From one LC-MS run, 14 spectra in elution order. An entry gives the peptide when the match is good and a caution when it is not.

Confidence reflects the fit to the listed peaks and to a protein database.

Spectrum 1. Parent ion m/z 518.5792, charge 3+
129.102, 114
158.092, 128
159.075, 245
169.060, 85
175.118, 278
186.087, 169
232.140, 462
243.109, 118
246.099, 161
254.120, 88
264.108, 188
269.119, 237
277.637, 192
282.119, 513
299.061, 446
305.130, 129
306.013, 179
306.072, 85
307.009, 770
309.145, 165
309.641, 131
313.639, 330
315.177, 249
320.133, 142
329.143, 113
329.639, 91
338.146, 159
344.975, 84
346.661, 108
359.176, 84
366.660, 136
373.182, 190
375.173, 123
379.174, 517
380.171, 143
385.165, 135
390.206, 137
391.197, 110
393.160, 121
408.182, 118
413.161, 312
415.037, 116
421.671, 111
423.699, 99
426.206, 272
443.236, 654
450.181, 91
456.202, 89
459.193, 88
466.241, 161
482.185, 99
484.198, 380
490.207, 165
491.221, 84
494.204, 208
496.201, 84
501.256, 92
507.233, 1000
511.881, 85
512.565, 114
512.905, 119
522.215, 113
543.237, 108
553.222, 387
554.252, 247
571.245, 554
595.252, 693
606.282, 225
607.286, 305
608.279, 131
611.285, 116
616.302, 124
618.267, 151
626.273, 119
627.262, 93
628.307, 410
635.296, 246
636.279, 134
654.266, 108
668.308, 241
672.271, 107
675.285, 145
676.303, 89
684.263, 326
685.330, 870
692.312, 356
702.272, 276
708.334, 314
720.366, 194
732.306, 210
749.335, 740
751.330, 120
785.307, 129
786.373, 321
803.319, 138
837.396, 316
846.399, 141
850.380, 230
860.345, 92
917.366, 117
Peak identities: 595.252 = y_5 | 708.334 = y_6 | 175.118 = y_1 | 494.204 = y_4 | 373.182 = b_3 | 846.399 = b_7 | 158.092 = y_1-17 | 616.302 = b_5 | 512.905 = parent-17^3 | 391.197 = y_3 | 423.699 = b_7^2 | 359.176 = b_6^2
Candidate peptides:
1) RTDKDTEITCSER (prob. 90%)

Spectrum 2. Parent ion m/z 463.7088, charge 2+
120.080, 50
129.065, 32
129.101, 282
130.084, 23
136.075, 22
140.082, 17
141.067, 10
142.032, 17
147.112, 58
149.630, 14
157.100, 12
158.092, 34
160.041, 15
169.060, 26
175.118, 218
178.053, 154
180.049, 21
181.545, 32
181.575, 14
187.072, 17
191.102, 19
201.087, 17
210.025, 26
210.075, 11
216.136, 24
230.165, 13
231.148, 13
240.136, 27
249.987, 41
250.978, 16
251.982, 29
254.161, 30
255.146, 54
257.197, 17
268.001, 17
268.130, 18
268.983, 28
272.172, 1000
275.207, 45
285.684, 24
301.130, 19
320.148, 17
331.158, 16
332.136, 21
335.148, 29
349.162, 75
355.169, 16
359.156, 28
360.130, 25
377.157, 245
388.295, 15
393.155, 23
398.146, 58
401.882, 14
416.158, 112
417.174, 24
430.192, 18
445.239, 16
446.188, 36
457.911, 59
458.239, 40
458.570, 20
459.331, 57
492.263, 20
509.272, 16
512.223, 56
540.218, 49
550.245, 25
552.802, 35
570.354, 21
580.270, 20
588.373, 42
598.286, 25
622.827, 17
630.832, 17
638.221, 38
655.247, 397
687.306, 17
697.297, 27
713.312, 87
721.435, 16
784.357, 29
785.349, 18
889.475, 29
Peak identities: 272.172 = y_2 | 655.247 = b_5 | 377.157 = b_3 | 175.118 = y_1 | 416.158 = int HYD | 349.162 = a_3 | 512.223 = a_4 | 255.146 = y_2-17 | 540.218 = b_4 | 638.221 = b_5-17 | 158.092 = y_1-17 | 254.161 = y_2-18 | 360.130 = b_3-17 | 136.075 = immonium Y | 301.130 = int HY
Candidate peptides:
1) QQ(-17.03)HYDPR (prob. 25%)
2) Q(-17.03)QHYDPR (prob. 10%)
Same sequence; the site is what is uncertain.

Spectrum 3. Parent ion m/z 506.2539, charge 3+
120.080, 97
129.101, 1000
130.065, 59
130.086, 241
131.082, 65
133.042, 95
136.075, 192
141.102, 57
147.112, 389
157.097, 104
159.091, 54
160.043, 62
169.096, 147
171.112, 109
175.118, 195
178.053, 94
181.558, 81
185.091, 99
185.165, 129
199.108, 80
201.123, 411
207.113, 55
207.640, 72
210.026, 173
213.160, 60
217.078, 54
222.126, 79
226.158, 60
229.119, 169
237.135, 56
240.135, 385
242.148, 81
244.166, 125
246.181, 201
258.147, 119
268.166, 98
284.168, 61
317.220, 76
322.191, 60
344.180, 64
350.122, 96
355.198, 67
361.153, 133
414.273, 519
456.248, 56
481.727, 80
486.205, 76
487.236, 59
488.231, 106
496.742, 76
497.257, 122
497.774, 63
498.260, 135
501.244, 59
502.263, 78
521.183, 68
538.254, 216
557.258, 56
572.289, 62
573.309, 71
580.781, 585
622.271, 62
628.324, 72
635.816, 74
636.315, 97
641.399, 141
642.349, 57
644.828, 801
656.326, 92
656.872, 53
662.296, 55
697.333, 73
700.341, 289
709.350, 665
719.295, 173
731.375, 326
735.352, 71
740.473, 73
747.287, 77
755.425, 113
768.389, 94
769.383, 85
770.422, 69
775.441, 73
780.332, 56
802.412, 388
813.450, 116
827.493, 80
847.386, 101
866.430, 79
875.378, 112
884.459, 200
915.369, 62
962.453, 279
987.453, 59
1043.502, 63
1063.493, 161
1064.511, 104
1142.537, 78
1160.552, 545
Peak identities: 129.101 = y_1-18 | 644.828 = y_12^2 | 709.350 = y_13^2 | 580.781 = y_11^2 | 1160.552 = y_11 | 414.273 = y_4 | 201.123 = a_2 | 147.112 = y_1 | 802.412 = y_8 | 240.135 = int EK-18 | 731.375 = y_7 | 700.341 = y_13-18^2 | 962.453 = y_9 | 130.086 = y_1-17 | 246.181 = y_2 | 136.075 = immonium Y | 229.119 = b_2 | 1063.493 = y_10 | 169.096 = int PA | 258.147 = int EK | 171.112 = int AV | 268.166 = int PAV | 636.315 = y_12-17^2 | 133.042 = immonium C(cam) | 199.108 = int PT | 481.727 = y_9^2 | 1142.537 = y_11-18 | 317.220 = y_3 | 635.816 = y_12-18^2 | 697.333 = b_6-18 | 207.640 = y_4^2 | 355.198 = int EKP | 226.158 = int KP | 487.236 = int KPTC(+57.02) | 141.102 = int PA-28 | 456.248 = int EKPT
Candidate peptides:
1) VEKPTC(+57.02)AN(-17.03)GYPAVK (prob. 70%)

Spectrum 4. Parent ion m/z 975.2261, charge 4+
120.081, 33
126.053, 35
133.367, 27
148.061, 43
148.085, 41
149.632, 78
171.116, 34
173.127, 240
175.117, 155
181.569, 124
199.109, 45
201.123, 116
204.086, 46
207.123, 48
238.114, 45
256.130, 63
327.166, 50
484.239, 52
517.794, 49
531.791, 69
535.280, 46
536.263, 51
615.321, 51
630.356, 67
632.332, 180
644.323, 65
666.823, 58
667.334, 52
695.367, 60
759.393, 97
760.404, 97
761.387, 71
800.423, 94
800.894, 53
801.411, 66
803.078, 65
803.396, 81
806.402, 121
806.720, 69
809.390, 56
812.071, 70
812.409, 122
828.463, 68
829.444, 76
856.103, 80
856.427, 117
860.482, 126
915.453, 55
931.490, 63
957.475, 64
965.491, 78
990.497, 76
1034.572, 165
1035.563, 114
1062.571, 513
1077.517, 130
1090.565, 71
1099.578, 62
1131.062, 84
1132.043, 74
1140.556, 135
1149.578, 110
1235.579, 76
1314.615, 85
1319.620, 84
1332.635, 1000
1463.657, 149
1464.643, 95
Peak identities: 1332.635 = y_13 | 1062.571 = b_10 | 173.127 = a_2 | 632.332 = y_6 | 1034.572 = a_10 | 175.117 = y_1 | 1463.657 = y_14 | 1140.556 = b_22-17^2 | 1077.517 = y_10 | 812.409 = b_23^3 M+1 | 201.123 = b_2 | 760.404 = y_7 | 800.423 = b_16-18^2 | 1314.615 = y_13-18 | 965.491 = b_19-18^2 | 1235.579 = y_12 | 990.497 = y_9 | 812.071 = b_23^3 | 531.791 = b_10^2 | 828.463 = b_8 | 630.356 = b_6 | 256.130 = int PTG | 666.823 = y_13^2 | 915.453 = b_18-17^2 | 800.894 = b_16-17^2 | 615.321 = y_6-17 | 327.166 = int QPT | 535.280 = y_5 | 199.109 = int PT | 120.081 = immonium F
Candidate peptides:
1) TVATTRPTPHPTGAQTQTTFTTHMPSASTEQPTATSR via the M+1 peak (prob. 55%)
2) TVATTRPTPHPTGAQ(+0.98)TQTTFTTHMPSASTEQPTATSR (prob. 25%)
Deamidation and a 13C precursor both add about 1 Da.

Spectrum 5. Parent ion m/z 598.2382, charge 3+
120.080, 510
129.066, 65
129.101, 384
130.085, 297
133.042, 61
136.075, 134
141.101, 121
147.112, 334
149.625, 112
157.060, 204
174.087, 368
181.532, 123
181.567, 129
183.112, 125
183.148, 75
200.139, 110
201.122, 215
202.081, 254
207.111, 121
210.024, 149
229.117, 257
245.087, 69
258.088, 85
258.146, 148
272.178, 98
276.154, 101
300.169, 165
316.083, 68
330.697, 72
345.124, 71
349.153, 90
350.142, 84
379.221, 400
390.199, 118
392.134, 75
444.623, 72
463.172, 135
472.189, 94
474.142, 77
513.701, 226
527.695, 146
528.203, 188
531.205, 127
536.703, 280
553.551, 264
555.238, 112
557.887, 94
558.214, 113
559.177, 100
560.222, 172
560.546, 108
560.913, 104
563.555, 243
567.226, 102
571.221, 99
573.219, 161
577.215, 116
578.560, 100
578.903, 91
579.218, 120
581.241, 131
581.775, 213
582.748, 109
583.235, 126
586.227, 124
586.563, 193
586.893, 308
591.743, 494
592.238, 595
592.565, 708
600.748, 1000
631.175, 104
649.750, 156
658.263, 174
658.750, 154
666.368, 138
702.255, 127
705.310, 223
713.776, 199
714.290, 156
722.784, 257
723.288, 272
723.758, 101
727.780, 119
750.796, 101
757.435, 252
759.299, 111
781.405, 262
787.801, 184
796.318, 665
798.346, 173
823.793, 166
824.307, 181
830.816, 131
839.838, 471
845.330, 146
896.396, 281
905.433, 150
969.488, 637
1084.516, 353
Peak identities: 592.565 = parent-17^3 | 796.318 = y_13^2 | 592.238 = parent-18^3 | 120.080 = immonium F | 839.838 = y_14^2 | 129.101 = y_1-18 | 174.087 = a_2 | 147.112 = y_1 | 130.085 = y_1-17 | 723.288 = y_12^2 M+1 | 722.784 = y_12^2 | 202.081 = b_2 | 581.775 = y_10^2 | 713.776 = y_12-18^2 | 787.801 = y_13-17^2 | 658.263 = y_11^2 | 560.222 = y_14^3 | 649.750 = y_11-17^2 | 258.146 = y_2-18 | 830.816 = y_14-18^2 | 390.199 = y_3 | 631.175 = b_5 | 276.154 = y_2 | 349.153 = b_3 | 345.124 = int PC(+57.02)S | 133.042 = immonium C(cam)
Candidate peptides:
1) NSFEDPC(+57.02)SLSVENEK with a calcium ion in place of two protons (+37.947 Da) (unlocalised) (prob. 90%)

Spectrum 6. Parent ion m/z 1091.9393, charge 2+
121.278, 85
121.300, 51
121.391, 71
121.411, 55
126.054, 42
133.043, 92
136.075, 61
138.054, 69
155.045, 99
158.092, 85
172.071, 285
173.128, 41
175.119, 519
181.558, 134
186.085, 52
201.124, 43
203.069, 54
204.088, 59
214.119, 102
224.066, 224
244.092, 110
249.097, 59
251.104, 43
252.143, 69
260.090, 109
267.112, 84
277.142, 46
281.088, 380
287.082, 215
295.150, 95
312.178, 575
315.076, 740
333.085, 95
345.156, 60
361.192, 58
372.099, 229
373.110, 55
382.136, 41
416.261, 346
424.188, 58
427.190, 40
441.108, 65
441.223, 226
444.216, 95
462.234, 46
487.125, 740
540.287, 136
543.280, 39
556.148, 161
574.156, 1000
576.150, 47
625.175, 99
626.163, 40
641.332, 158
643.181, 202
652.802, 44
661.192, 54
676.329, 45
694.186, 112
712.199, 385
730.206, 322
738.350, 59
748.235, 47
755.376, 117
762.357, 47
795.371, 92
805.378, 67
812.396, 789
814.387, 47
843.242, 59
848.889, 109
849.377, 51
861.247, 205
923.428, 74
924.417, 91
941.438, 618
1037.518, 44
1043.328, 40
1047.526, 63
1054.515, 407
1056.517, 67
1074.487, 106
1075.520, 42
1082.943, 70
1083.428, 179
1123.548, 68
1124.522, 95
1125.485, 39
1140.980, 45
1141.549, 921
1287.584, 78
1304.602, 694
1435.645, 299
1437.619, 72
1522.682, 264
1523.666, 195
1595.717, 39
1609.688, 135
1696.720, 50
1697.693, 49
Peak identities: 574.156 = b_6 | 1141.549 = y_10 | 812.396 = y_7 | 315.076 = b_3 | 487.125 = b_5 | 1304.602 = y_11 | 941.438 = y_8 | 312.178 = y_2 | 175.119 = y_1 | 1054.515 = y_9 | 730.206 = b_8-18 | 1435.645 = y_12 | 172.071 = int GN | 1522.682 = y_13 | 372.099 = b_4 | 441.223 = y_3 | 287.082 = a_3 | 861.247 = b_9-18 | 643.181 = b_7-18 | 1083.428 = parent-17^2 | 556.148 = b_6-18 | 641.332 = y_5 | 540.287 = y_4 | 755.376 = y_6 | 848.889 = y_15^2 | 155.045 = b_2 | 1124.522 = y_10-17 | 333.085 = int C(+57.02)GD | 295.150 = y_2-17 | 795.371 = y_7-17 | 133.043 = immonium C(cam) | 924.417 = y_8-17 | 158.092 = y_1-17 | 1287.584 = y_11-17 | 923.428 = y_8-18 | 1082.943 = parent-18^2 | 1123.548 = y_10-18 | 805.378 = y_14^2 | 136.075 = immonium Y | 738.350 = y_6-17 | 424.188 = y_3-17 | 661.192 = b_7 | 748.235 = b_8 | 1037.518 = y_9-17 | 652.802 = y_11^2 | 251.104 = int YS | 201.124 = int SL | 173.128 = int SL-28
Candidate peptides:
1) GN(-17.03)C(+57.02)GDSSSMYSLEGNTVEHR (prob. 70%)

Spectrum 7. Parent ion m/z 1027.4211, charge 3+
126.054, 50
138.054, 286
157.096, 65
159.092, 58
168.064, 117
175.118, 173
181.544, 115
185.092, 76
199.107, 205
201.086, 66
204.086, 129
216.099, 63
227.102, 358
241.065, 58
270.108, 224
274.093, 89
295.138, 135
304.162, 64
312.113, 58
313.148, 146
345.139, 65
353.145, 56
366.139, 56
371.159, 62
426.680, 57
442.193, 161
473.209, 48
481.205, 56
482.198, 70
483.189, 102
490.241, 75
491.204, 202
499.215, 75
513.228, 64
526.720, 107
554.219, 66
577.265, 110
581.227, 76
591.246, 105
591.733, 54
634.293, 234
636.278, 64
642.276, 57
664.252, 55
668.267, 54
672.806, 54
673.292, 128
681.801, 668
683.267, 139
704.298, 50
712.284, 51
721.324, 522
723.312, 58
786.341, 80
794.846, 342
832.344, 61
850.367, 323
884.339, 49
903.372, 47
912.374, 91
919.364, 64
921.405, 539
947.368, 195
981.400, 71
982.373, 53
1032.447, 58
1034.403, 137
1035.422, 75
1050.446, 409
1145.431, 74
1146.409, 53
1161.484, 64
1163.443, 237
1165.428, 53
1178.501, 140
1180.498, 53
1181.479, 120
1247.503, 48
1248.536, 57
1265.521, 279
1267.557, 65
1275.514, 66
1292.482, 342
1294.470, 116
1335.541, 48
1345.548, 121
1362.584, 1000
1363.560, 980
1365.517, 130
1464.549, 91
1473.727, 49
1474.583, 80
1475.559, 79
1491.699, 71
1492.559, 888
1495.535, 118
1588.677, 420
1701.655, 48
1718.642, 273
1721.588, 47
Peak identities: 1362.584 = y_12 | 1492.559 = b_14 | 681.801 = y_12^2 | 921.405 = y_8 | 721.324 = y_6 | 1588.677 = y_14 | 1050.446 = y_9 | 227.102 = int EP | 794.846 = y_14^2 | 1292.482 = b_12 | 850.367 = y_7 | 1265.521 = y_11 | 1718.642 = b_16 | 1163.443 = b_11 | 634.293 = y_5 | 270.108 = int PGD | 199.107 = int EP-28 | 947.368 = b_9 | 175.118 = y_1 | 442.193 = int EPSQ | 313.148 = int PSQ | 1178.501 = y_10 | 1034.403 = b_10 | 295.138 = int PSQ-18 | 673.292 = y_12-17^2 | 1345.548 = y_12-17 | 577.265 = y_4 | 786.341 = y_14-17^2 | 1475.559 = b_14-17 | 185.092 = int PS | 490.241 = y_3 | 499.215 = int PGDTQ | 1145.431 = b_11-18 | 482.198 = int DTQH | 201.086 = int EA | 157.096 = int PS-28 | 345.139 = int DTQ | 1161.484 = y_10-17 | 304.162 = y_2 | 919.364 = a_9 | 513.228 = int PSQEA | 216.099 = int SQ | 832.344 = y_7-18 | 159.092 = immonium W | 241.065 = b_2 | 1032.447 = y_9-18 | 672.806 = y_12-18^2 | 1146.409 = b_11-17 | 704.298 = y_6-17 | 473.209 = y_3-17 | 1701.655 = b_16-17
Candidate peptides:
1) C(+39.99)PAPGDTQHSEEAEPEPSQEAESGSWER (prob. 70%)

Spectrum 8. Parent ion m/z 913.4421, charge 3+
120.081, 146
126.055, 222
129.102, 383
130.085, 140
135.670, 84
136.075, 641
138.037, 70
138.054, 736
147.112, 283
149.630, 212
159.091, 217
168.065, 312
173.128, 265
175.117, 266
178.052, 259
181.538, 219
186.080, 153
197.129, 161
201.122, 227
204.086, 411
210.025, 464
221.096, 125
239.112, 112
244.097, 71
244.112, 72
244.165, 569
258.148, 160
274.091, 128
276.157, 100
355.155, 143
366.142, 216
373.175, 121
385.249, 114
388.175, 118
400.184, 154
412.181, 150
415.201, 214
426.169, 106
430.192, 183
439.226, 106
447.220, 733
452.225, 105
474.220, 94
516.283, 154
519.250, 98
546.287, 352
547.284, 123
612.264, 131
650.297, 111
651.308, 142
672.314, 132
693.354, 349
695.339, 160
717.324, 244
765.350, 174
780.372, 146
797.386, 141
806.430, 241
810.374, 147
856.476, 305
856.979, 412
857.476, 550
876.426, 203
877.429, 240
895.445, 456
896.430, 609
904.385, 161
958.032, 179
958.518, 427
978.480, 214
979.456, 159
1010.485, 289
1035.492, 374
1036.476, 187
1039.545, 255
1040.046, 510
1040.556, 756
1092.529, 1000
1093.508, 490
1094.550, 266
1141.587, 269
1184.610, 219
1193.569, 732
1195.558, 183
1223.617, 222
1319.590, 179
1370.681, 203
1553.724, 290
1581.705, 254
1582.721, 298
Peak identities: 1092.529 = y_11 | 447.220 = y_4 | 1193.569 = y_12 | 136.075 = immonium Y | 129.102 = y_1-18 | 1035.492 = y_10 | 546.287 = y_5 | 693.354 = y_6 | 1010.485 = b_9 | 147.112 = y_1 | 173.128 = a_2 | 806.430 = y_7 | 201.122 = b_2 | 978.480 = y_9 | 430.192 = y_4-17 | 258.148 = y_2-18 | 400.184 = int VGNE | 780.372 = b_7-17 | 120.081 = immonium F | 797.386 = b_7 | 130.085 = y_1-17 | 373.175 = y_3-17 | 650.297 = b_12-18^2 | 452.225 = y_8-18^2 | 276.157 = y_2
Candidate peptides:
1) ISN(+0.98)SRHTVNYGSDLTGGGDLFVGNEK (prob. 80%)
2) ISNSRHTVN(+0.98)YGSDLTGGGDLFVGNEK (prob. 5%)

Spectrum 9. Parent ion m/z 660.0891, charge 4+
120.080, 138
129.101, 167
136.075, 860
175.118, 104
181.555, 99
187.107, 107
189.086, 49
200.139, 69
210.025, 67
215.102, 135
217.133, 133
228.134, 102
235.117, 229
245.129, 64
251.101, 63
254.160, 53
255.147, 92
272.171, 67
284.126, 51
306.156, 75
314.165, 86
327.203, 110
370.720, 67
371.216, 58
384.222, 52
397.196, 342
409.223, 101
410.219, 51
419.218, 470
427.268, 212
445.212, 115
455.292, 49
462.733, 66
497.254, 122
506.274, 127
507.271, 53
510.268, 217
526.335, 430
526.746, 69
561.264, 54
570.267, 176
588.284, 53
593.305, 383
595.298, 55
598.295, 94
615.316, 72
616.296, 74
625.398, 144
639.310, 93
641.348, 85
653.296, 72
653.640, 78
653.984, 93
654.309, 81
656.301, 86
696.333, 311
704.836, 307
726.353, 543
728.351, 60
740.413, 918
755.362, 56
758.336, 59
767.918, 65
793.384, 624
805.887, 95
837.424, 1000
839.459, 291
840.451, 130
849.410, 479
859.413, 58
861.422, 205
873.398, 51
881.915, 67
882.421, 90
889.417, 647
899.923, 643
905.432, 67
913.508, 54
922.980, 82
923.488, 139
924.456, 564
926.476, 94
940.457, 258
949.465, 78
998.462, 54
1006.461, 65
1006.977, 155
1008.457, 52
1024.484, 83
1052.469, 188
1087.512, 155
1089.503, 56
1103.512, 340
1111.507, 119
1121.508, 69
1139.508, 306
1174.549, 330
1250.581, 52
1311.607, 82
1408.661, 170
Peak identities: no ion series assigned
Candidate peptides: unidentified

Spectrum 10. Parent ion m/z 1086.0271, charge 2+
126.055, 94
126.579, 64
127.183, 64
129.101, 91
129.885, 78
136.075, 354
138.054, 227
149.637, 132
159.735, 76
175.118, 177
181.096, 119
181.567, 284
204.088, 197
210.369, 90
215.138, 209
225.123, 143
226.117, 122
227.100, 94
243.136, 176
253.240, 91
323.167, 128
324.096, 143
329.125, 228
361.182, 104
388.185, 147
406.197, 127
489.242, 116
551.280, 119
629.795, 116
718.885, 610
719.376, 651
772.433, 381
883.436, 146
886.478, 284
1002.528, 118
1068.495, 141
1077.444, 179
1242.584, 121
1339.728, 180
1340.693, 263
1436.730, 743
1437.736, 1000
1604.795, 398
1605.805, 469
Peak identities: 1437.736 = y_13 | 719.376 = y_13^2 | 1605.805 = y_15 | 772.433 = y_7 | 136.075 = immonium Y | 886.478 = y_8 | 1340.693 = y_12 | 215.138 = a_2 | 175.118 = y_1 | 243.136 = b_2 | 388.185 = b_3-18 | 883.436 = y_16^2 | 225.123 = b_2-18 | 406.197 = b_3 | 489.242 = y_4 | 361.182 = y_3
Candidate peptides:
1) EIYC(+57.02)PAPPQ(+0.98)IDNGIIQGER (prob. 55%)
2) EIYC(+57.02)PAPPQIDN(+0.98)GIIQGER (prob. 40%)
Same sequence; the site is what is uncertain.

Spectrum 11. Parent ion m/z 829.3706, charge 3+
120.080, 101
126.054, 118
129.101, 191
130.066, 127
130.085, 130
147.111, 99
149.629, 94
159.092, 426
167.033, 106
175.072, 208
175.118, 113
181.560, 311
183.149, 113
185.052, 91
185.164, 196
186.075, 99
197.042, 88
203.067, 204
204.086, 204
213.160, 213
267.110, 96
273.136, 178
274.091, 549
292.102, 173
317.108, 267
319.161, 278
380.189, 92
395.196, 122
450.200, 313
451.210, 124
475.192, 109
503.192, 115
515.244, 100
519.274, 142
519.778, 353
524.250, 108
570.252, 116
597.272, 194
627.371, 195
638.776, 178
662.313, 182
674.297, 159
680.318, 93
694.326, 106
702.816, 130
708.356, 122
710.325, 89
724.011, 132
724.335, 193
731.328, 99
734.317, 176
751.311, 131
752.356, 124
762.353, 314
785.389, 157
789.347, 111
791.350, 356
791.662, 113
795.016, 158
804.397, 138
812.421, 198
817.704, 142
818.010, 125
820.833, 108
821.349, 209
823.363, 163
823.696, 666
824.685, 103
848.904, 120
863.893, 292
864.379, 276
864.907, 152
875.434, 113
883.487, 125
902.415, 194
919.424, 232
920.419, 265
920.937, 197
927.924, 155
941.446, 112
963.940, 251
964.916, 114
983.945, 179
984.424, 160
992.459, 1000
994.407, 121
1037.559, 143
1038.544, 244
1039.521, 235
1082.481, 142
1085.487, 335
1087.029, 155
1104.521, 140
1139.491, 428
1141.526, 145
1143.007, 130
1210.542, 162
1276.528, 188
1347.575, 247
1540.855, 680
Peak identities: 1139.491 = y_10 | 175.072 = a_2 | 203.067 = b_2 | 597.272 = y_11-17^2 | 129.101 = y_1-18 | 1210.542 = y_11 | 1141.526 = y_19^2 | 1082.481 = y_9 | 130.085 = y_1-17 | 570.252 = y_10^2 | 120.080 = immonium F | 147.111 = y_1
Candidate peptides:
1) DSFRVFC(+57.02)NFTAGGETC(+57.02)LYPDK via the M+2 peak (prob. 30%)

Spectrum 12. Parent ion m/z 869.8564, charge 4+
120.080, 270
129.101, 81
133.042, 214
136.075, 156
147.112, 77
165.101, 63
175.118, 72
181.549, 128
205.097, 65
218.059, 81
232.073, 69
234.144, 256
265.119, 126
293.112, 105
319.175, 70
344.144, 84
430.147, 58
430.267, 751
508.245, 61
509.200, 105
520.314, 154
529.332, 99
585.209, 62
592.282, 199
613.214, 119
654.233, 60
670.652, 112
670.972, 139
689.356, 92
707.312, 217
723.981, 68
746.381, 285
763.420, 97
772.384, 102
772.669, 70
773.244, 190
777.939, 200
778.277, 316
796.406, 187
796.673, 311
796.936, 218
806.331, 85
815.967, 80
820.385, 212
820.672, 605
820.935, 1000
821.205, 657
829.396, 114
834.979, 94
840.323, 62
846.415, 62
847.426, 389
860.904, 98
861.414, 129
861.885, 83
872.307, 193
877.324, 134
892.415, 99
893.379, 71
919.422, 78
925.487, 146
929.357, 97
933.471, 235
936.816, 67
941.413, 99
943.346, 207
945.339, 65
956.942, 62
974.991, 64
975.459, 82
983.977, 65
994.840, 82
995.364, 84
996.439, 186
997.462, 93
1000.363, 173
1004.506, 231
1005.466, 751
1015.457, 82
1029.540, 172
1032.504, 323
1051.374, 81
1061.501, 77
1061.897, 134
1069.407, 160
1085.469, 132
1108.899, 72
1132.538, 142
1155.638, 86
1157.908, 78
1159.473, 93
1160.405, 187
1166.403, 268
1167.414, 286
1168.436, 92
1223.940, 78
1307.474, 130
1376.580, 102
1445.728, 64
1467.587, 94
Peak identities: 430.267 = y_4 | 1005.466 = y_19^2 | 847.426 = y_8 | 1032.504 = y_10 | 746.381 = y_7 | 120.080 = immonium F | 1166.403 = b_20^2 | 234.144 = y_2 | 133.042 = immonium C(cam) | 943.346 = b_8 | 872.307 = b_7 | 773.244 = b_6 | 1160.405 = b_10 | 996.439 = y_19-18^2 | 1000.363 = b_9 | 1085.469 = y_20^2 | 1307.474 = b_11 | 613.214 = b_5 | 529.332 = y_5 | 1159.473 = parent^3 | 689.356 = y_6 | 344.144 = int LDD | 994.840 = b_17^2 | 129.101 = y_1-18 | 1051.374 = b_18^2 | 147.112 = y_1 | 1108.899 = b_19^2 | 232.073 = b_2 | 956.942 = y_18^2 | 585.209 = a_5 | 508.245 = y_10-17^2 | 654.233 = b_11^2
Candidate peptides:
1) AC(+57.02)EDHC(+57.02)VAGC(+57.02)FC(+57.02)PEGTVLDDIGQTGC(+57.02)VPVSK + a calcium ion in place of two protons (+37.947 Da) (site open) (prob. 90%)

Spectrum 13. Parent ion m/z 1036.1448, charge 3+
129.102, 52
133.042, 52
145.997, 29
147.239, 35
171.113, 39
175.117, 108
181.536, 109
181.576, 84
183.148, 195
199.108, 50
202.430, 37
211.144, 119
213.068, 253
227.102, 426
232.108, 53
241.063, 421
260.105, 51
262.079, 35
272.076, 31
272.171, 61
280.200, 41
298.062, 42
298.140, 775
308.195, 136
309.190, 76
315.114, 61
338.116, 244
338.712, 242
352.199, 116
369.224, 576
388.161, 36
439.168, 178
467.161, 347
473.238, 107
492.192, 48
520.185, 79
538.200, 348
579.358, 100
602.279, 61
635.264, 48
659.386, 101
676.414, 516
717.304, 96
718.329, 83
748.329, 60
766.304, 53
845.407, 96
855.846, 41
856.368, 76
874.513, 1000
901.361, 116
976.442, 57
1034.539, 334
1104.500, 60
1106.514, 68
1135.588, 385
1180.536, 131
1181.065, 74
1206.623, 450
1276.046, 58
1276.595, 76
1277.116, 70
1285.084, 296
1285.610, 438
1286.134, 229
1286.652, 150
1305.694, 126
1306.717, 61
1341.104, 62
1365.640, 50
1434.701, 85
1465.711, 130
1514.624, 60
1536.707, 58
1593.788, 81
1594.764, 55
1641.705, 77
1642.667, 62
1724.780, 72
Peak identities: 874.513 = y_8 | 298.140 = int PEA | 369.224 = y_3 | 676.414 = y_6 | 1206.623 = y_11 | 227.102 = int PE | 241.063 = b_2 | 1135.588 = y_10 | 538.200 = b_5 | 467.161 = b_4 | 1034.539 = y_9 | 213.068 = a_2 | 338.116 = b_3 | 338.712 = y_6^2 | 183.148 = int PI-28 | 308.195 = int PPL | 1465.711 = y_13 | 1305.694 = y_12 | 211.144 = int PI | 352.199 = y_3-17 | 901.361 = b_15^2 | 175.117 = y_1 | 473.238 = int PIFD | 659.386 = y_6-17 | 579.358 = y_5 | 717.304 = int PIFDED | 1593.788 = y_14 | 520.185 = b_5-18 | 1641.705 = b_14 | 1276.595 = y_22-17^2 | 1106.514 = y_19^2 | 602.279 = int PIFDE | 272.171 = y_2 | 748.329 = b_7 | 133.042 = immonium C(cam) | 260.105 = int MQ | 199.108 = int PT | 171.113 = int VA | 388.161 = int QC(+57.02)V
Candidate peptides:
1) C(+39.99)PPEAPIFDEDKMQC(+57.02)VATC(+57.02)PTPPLPPR (prob. 75%)

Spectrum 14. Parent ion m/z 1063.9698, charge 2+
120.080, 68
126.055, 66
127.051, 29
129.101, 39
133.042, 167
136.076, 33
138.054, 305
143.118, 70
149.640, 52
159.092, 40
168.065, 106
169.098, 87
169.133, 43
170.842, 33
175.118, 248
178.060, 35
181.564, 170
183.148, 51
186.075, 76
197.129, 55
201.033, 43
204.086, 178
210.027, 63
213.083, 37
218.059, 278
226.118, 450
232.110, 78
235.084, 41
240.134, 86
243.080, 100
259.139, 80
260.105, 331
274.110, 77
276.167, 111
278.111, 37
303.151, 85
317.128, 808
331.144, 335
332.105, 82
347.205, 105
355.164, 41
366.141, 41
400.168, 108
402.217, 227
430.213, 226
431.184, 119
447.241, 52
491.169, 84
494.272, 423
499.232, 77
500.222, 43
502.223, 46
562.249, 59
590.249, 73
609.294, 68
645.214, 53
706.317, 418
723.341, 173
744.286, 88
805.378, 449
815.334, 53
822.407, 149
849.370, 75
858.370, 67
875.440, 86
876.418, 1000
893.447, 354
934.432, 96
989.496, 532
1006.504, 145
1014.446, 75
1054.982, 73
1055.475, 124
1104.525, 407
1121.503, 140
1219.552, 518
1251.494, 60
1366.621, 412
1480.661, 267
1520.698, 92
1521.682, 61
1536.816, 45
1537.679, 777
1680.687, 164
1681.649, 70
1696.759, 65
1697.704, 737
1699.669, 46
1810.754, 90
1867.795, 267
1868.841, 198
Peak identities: no ion series assigned
Candidate peptides: no confident match

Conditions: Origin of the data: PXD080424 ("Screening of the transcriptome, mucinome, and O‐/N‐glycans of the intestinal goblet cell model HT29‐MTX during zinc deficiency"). The sample was sourced from Homo sapiens. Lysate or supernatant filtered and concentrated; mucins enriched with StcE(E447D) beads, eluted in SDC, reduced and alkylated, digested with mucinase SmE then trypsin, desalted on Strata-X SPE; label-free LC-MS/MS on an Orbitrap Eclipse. Enzyme used for proteolysis: trypsin. Spectra were acquired by HCD fragmentation; the instrument was Orbitrap Eclipse.